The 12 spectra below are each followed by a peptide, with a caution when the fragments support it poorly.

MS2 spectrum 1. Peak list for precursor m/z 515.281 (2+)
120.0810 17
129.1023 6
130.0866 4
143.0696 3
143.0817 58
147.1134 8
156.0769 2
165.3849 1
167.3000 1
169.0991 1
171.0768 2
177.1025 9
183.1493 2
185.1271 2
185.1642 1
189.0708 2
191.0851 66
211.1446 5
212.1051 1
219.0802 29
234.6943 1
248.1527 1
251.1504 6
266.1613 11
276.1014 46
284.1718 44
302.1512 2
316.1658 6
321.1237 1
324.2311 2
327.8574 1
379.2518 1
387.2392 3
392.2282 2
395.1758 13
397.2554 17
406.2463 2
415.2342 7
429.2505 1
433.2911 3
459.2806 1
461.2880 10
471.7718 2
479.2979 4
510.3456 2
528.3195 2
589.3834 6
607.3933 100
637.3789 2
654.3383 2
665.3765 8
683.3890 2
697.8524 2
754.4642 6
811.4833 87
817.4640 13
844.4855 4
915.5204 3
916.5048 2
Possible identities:
1. SMGFPIIHK (99%)
Fragment annotation:
120.0810 17 immonium F
129.1023 6 y1-H2O
130.0866 4 y1-NH3
143.0696 3 none
143.0817 58 none
147.1134 8 y1
156.0769 2 none
165.3849 1 none
167.3000 1 none
169.0991 1 none
171.0768 2 none
177.1025 9 none
183.1493 2 int(PI-CO)
185.1271 2 none
185.1642 1 none
189.0708 2 int(MG)
191.0851 66 a2
211.1446 5 int(PI)
212.1051 1 none
219.0802 29 b2
234.6943 1 none
248.1527 1 none
251.1504 6 int(IH)
266.1613 11 y2-H2O
276.1014 46 b3
284.1718 44 y2
302.1512 2 int(GFP)
316.1658 6 none
321.1237 1 none
324.2311 2 int(PII)
327.8574 1 none
379.2518 1 none
387.2392 3 none
392.2282 2 none
395.1758 13 none
397.2554 17 y3
406.2463 2 y7²⁺
415.2342 7 int(GFPI)
429.2505 1 none
433.2911 3 none
459.2806 1 none
461.2880 10 int(PIIH)
471.7718 2 y8²⁺
479.2979 4 none
510.3456 2 y4
528.3195 2 none
589.3834 6 none
607.3933 100 y5
637.3789 2 none
654.3383 2 none
665.3765 8 none
683.3890 2 none
697.8524 2 none
754.4642 6 y6
811.4833 87 y7
817.4640 13 none
844.4855 4 none
915.5204 3 none
916.5048 2 none

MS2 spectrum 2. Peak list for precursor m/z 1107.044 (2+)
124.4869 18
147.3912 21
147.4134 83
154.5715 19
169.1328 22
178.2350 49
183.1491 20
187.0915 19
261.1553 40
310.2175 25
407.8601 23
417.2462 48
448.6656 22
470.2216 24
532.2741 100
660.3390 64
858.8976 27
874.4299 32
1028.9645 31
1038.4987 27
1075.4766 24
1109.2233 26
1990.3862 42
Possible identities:
1. GVRLGNDYYFGPVSMAPQNK (60%)
Fragment annotation:
124.4869 18 none
147.3912 21 none
147.4134 83 none
154.5715 19 none
169.1328 22 none
178.2350 49 none
183.1491 20 none
187.0915 19 none
261.1553 40 y2
310.2175 25 none
407.8601 23 none
417.2462 48 none
448.6656 22 none
470.2216 24 none
532.2741 100 none
660.3390 64 none
858.8976 27 none
874.4299 32 y8
1028.9645 31 none
1038.4987 27 b9
1075.4766 24 none
1109.2233 26 none
1990.3862 42 none

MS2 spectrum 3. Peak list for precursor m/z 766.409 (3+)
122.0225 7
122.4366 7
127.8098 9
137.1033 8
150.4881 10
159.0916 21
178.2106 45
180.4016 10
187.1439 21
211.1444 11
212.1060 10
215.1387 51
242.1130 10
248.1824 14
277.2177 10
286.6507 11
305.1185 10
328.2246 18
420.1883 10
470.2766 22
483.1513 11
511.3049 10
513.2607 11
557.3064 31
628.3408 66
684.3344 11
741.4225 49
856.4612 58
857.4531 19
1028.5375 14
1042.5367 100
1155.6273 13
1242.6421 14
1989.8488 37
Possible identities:
1. TLIVGGEASNLSIWDLASPTPR (90%)
Fragment annotation:
122.0225 7 none
122.4366 7 none
127.8098 9 none
137.1033 8 none
150.4881 10 none
159.0916 21 immonium W
178.2106 45 none
180.4016 10 none
187.1439 21 a2
211.1444 11 none
212.1060 10 none
215.1387 51 b2
242.1130 10 none
248.1824 14 none
277.2177 10 none
286.6507 11 none
305.1185 10 none
328.2246 18 b3
420.1883 10 none
470.2766 22 y4
483.1513 11 none
511.3049 10 none
513.2607 11 y9-NH3²⁺
557.3064 31 y5
628.3408 66 y6
684.3344 11 none
741.4225 49 b8
856.4612 58 y8
857.4531 19 none
1028.5375 14 none
1042.5367 100 y9
1155.6273 13 y10
1242.6421 14 y11
1989.8488 37 none

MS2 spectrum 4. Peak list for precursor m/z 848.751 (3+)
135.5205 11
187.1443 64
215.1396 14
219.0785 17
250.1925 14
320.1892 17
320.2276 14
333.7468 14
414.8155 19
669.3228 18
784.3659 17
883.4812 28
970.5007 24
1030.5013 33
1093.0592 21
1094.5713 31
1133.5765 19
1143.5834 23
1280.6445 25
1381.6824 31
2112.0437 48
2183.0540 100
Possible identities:
1. TLM[Oxidation]AGDTSLTGVTHIFVDEVHER (90%)
Fragment annotation:
135.5205 11 none
187.1443 64 a2
215.1396 14 b2
219.0785 17 int(M[Oxidation]A)
250.1925 14 none
320.1892 17 none
320.2276 14 none
333.7468 14 none
414.8155 19 none
669.3228 18 none
784.3659 17 y6
883.4812 28 none
970.5007 24 y17²⁺
1030.5013 33 y8
1093.0592 21 none
1094.5713 31 none
1133.5765 19 none
1143.5834 23 y9
1280.6445 25 y10
1381.6824 31 y11
2112.0437 48 y19
2183.0540 100 none

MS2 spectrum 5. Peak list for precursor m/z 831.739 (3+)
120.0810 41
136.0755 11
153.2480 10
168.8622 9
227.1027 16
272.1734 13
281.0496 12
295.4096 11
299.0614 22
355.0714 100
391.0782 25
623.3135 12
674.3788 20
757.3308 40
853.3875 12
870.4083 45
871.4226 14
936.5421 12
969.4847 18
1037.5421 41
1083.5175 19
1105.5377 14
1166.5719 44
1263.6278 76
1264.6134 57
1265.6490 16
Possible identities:
1. TANAHDFIVNFPEAYETLVGER (90%)
Fragment annotation:
120.0810 41 immonium F
136.0755 11 immonium Y
153.2480 10 none
168.8622 9 none
227.1027 16 int(PE)
272.1734 13 none
281.0496 12 none
295.4096 11 none
299.0614 22 none
355.0714 100 none
391.0782 25 none
623.3135 12 y11-H2O²⁺
674.3788 20 y6
757.3308 40 b7
853.3875 12 b8-NH3
870.4083 45 b8
871.4226 14 none
936.5421 12 none
969.4847 18 b9
1037.5421 41 y9
1083.5175 19 b10
1105.5377 14 none
1166.5719 44 y10
1263.6278 76 y11
1264.6134 57 none
1265.6490 16 none

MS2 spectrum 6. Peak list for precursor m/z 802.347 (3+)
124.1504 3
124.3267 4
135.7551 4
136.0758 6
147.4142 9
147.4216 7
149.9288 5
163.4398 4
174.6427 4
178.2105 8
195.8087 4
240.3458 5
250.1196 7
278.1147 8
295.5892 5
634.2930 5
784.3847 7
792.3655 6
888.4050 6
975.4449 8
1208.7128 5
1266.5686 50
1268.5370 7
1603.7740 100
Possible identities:
1. NYDAMIDSGATPGHSIYYNC[Carbamidomethyl]R (60%)
Fragment annotation:
124.1504 3 none
124.3267 4 none
135.7551 4 none
136.0758 6 immonium Y
147.4142 9 none
147.4216 7 none
149.9288 5 none
163.4398 4 none
174.6427 4 none
178.2105 8 none
195.8087 4 none
240.3458 5 none
250.1196 7 a2
278.1147 8 b2
295.5892 5 none
634.2930 5 none
784.3847 7 none
792.3655 6 none
888.4050 6 y6
975.4449 8 y7
1208.7128 5 none
1266.5686 50 y10
1268.5370 7 none
1603.7740 100 none

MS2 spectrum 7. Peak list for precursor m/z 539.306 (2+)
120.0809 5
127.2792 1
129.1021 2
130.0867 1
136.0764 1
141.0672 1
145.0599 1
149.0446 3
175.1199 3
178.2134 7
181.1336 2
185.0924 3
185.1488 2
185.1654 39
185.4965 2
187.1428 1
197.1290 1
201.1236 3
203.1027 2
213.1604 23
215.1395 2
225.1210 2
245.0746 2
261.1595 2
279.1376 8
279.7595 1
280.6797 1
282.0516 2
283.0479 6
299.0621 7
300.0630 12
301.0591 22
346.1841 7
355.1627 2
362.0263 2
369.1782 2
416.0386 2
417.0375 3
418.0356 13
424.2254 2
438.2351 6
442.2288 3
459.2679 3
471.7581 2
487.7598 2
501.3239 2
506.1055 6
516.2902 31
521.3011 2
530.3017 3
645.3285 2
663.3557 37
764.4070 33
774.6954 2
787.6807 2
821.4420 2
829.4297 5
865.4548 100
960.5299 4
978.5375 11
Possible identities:
1. VLTTFGLGNR (99%)
Fragment annotation:
120.0809 5 immonium F
127.2792 1 none
129.1021 2 none
130.0867 1 none
136.0764 1 none
141.0672 1 none
145.0599 1 none
149.0446 3 none
175.1199 3 y1
178.2134 7 none
181.1336 2 none
185.0924 3 int(TT-H2O)
185.1488 2 none
185.1654 39 a2
185.4965 2 none
187.1428 1 int(LT-CO)
197.1290 1 int(LT-H2O)
201.1236 3 none
203.1027 2 int(TT)
213.1604 23 b2
215.1395 2 int(LT)
225.1210 2 none
245.0746 2 none
261.1595 2 none
279.1376 8 none
279.7595 1 none
280.6797 1 none
282.0516 2 none
283.0479 6 none
299.0621 7 none
300.0630 12 none
301.0591 22 none
346.1841 7 y3
355.1627 2 none
362.0263 2 none
369.1782 2 none
416.0386 2 none
417.0375 3 none
418.0356 13 none
424.2254 2 y8-H2O²⁺
438.2351 6 none
442.2288 3 none
459.2679 3 y4
471.7581 2 none
487.7598 2 none
501.3239 2 none
506.1055 6 none
516.2902 31 y5
521.3011 2 none
530.3017 3 prec-H2O²⁺
645.3285 2 none
663.3557 37 y6
764.4070 33 y7
774.6954 2 none
787.6807 2 none
821.4420 2 none
829.4297 5 none
865.4548 100 y8
960.5299 4 y9-H2O
978.5375 11 y9

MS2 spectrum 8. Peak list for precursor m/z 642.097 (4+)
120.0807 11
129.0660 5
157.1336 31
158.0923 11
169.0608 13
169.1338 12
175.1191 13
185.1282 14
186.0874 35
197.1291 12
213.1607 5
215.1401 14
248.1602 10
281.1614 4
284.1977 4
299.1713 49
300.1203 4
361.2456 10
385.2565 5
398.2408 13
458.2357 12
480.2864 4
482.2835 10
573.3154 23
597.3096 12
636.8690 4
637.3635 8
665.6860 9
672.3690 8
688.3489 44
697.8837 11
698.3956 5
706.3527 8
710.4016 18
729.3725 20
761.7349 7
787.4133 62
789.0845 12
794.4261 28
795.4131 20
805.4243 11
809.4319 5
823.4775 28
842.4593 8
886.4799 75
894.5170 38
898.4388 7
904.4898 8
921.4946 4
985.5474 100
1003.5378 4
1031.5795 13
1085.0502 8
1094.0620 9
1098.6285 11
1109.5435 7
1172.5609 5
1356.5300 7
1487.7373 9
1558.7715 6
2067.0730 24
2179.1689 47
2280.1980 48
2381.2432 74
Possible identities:
1. ALTTLAAQHRDDAGLHALLDAVHR (99%)
Fragment annotation:
120.0807 11 none
129.0660 5 none
157.1336 31 a2
158.0923 11 y1-NH3
169.0608 13 none
169.1338 12 none
175.1191 13 y1
185.1282 14 b2
186.0874 35 none
197.1291 12 none
213.1607 5 none
215.1401 14 none
248.1602 10 none
281.1614 4 none
284.1977 4 none
299.1713 49 none
300.1203 4 none
361.2456 10 none
385.2565 5 none
398.2408 13 none
458.2357 12 none
480.2864 4 none
482.2835 10 y4
573.3154 23 none
597.3096 12 y5
636.8690 4 y12²⁺
637.3635 8 none
665.6860 9 y18³⁺
672.3690 8 none
688.3489 44 none
697.8837 11 none
698.3956 5 none
706.3527 8 none
710.4016 18 y6
729.3725 20 none
761.7349 7 none
787.4133 62 none
789.0845 12 none
794.4261 28 y22³⁺
795.4131 20 none
805.4243 11 none
809.4319 5 none
823.4775 28 y7
842.4593 8 none
886.4799 75 none
894.5170 38 y8
898.4388 7 none
904.4898 8 none
921.4946 4 none
985.5474 100 none
1003.5378 4 none
1031.5795 13 y9
1085.0502 8 none
1094.0620 9 none
1098.6285 11 none
1109.5435 7 none
1172.5609 5 none
1356.5300 7 none
1487.7373 9 none
1558.7715 6 none
2067.0730 24 b20-NH3
2179.1689 47 y20
2280.1980 48 y21
2381.2432 74 y22

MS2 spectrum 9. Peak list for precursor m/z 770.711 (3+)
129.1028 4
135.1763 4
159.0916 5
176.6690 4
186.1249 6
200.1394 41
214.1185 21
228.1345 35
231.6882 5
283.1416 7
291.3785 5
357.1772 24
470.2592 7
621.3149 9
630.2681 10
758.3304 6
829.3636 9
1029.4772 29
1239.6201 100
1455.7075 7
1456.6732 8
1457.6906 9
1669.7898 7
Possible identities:
1. NLEWVNVSEPISLAQHC[Carbamidomethyl]ADK (90%)
Fragment annotation:
129.1028 4 y1-H2O
135.1763 4 none
159.0916 5 immonium W
176.6690 4 none
186.1249 6 int(VN-CO)
200.1394 41 a2
214.1185 21 int(VN)
228.1345 35 b2
231.6882 5 none
283.1416 7 none
291.3785 5 none
357.1772 24 b3
470.2592 7 none
621.3149 9 none
630.2681 10 y5
758.3304 6 y6
829.3636 9 y7
1029.4772 29 y9
1239.6201 100 y11
1455.7075 7 y13
1456.6732 8 none
1457.6906 9 none
1669.7898 7 none

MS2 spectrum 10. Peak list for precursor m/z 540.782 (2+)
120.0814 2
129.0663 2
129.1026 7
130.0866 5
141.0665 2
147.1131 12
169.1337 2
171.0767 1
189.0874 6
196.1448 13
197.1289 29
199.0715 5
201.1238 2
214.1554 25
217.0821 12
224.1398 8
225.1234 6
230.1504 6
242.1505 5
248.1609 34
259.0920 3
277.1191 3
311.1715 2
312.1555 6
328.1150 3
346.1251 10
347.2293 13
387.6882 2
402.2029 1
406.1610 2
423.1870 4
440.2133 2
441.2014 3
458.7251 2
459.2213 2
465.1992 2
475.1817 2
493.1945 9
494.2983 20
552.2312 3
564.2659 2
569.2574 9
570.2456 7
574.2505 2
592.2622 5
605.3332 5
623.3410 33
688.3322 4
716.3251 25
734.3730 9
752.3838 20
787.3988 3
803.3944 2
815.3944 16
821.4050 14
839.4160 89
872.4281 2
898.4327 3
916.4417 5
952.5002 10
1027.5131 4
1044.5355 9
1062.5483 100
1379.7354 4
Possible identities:
1. QLSEEFVTK (99%)
Fragment annotation:
120.0814 2 immonium F
129.0663 2 none
129.1026 7 y1-H2O
130.0866 5 y1-NH3
141.0665 2 none
147.1131 12 y1
169.1337 2 none
171.0767 1 none
189.0874 6 int(SE-CO)
196.1448 13 none
197.1289 29 none
199.0715 5 int(SE-H2O)
201.1238 2 int(LS)
214.1554 25 a2
217.0821 12 int(SE)
224.1398 8 b2-H2O
225.1234 6 b2-NH3
230.1504 6 y2-H2O
242.1505 5 b2
248.1609 34 y2
259.0920 3 int(EE)
277.1191 3 int(EF)
311.1715 2 b3-H2O
312.1555 6 b3-NH3
328.1150 3 int(SEE-H2O)
346.1251 10 int(SEE)
347.2293 13 y3
387.6882 2 none
402.2029 1 none
406.1610 2 int(EEF)
423.1870 4 none
440.2133 2 b4-H2O
441.2014 3 b4-NH3
458.7251 2 none
459.2213 2 none
465.1992 2 none
475.1817 2 none
493.1945 9 int(SEEF)
494.2983 20 y4
552.2312 3 none
564.2659 2 none
569.2574 9 b5-H2O
570.2456 7 b5-NH3
574.2505 2 none
592.2622 5 none
605.3332 5 y5-H2O
623.3410 33 y5
688.3322 4 none
716.3251 25 b6-H2O
734.3730 9 y6-H2O
752.3838 20 y6
787.3988 3 none
803.3944 2 none
815.3944 16 b7-H2O
821.4050 14 y7-H2O
839.4160 89 y7
872.4281 2 none
898.4327 3 none
916.4417 5 b8-H2O
952.5002 10 y8
1027.5131 4 none
1044.5355 9 none
1062.5483 100 none
1379.7354 4 none

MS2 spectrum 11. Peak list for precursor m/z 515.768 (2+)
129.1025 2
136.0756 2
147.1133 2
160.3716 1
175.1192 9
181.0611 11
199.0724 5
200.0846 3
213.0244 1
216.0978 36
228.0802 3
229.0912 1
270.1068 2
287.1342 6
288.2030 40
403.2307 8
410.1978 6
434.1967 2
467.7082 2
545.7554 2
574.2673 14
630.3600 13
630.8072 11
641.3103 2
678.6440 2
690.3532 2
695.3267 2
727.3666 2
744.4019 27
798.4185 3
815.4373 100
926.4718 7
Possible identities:
1. SQANNLDIR (99%)
Fragment annotation:
129.1025 2 none
136.0756 2 none
147.1133 2 none
160.3716 1 none
175.1192 9 y1
181.0611 11 none
199.0724 5 b2-NH3
200.0846 3 none
213.0244 1 none
216.0978 36 b2
228.0802 3 none
229.0912 1 int(NN)
270.1068 2 b3-NH3
287.1342 6 b3
288.2030 40 y2
403.2307 8 y3
410.1978 6 none
434.1967 2 none
467.7082 2 none
545.7554 2 none
574.2673 14 none
630.3600 13 y5
630.8072 11 none
641.3103 2 none
678.6440 2 none
690.3532 2 none
695.3267 2 none
727.3666 2 none
744.4019 27 y6
798.4185 3 y7-NH3
815.4373 100 y7
926.4718 7 y8-NH3

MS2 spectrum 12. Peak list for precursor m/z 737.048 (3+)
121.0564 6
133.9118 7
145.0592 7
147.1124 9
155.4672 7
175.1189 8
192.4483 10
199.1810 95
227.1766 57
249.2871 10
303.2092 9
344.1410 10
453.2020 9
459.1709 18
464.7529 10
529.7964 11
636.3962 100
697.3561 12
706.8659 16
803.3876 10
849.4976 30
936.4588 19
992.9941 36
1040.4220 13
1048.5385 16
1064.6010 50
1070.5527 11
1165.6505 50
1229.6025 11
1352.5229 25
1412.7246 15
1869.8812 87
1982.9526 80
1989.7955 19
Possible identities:
1. LLLDDDIDMTGSAGGVPVHRK (90%)
Fragment annotation:
121.0564 6 none
133.9118 7 none
145.0592 7 none
147.1124 9 y1
155.4672 7 none
175.1189 8 none
192.4483 10 none
199.1810 95 a2
227.1766 57 b2
249.2871 10 none
303.2092 9 y2
344.1410 10 none
453.2020 9 none
459.1709 18 int(LDDD)
464.7529 10 none
529.7964 11 none
636.3962 100 y5
697.3561 12 y14-H2O²⁺
706.8659 16 none
803.3876 10 none
849.4976 30 y8
936.4588 19 none
992.9941 36 none
1040.4220 13 none
1048.5385 16 y20²⁺
1064.6010 50 y11
1070.5527 11 none
1165.6505 50 y12
1229.6025 11 none
1352.5229 25 none
1412.7246 15 none
1869.8812 87 y18
1982.9526 80 y19
1989.7955 19 none

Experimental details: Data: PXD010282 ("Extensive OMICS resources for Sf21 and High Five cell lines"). The study covers Spodoptera frugiperda and Trichoplusia ni. Cleaved with trypsin. Fragment peaks have been charge-reduced to 1+ wherever their charge could be determined.